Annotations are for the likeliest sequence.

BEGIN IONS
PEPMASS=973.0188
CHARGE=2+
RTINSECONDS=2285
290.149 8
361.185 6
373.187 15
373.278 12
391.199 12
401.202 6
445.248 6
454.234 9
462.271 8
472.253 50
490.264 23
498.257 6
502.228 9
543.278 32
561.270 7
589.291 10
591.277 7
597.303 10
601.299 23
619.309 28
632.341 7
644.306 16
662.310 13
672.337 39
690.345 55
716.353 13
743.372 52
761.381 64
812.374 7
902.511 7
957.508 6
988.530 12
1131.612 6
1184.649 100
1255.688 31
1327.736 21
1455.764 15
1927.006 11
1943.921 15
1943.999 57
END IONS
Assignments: {"1184.65": "y11", "761.38": "b8", "690.35": "b7", "743.37": "b8-18", "472.25": "b5-18", "672.34": "b7-18", "1255.69": "y12", "619.31": "b6", "601.30": "b6-18", "490.26": "b5", "1455.76": "y14", "373.19": "b4-18", "391.20": "b4", "988.53": "y9", "373.28": "y3", "462.27": "a5", "290.15": "b3", "957.51": "b10", "401.20": "int. ATVE"}
Candidate sequences:
  AFATVEAAPVSDDQAVILK - 0.90
Modified residues: none
Taxon: Caulobacter vibrioides
Measured neutral mass: 1944.023 Da
Order taken from the database: A1-A3, P9-V10, S11-V16, I17-K19

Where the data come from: This sample is of Caulobacter vibrioides NA1000 origin. The sample: strain: NA1000; material: whole cells. The protease used was trypsin. Instrument for these spectra: timsTOF Pro.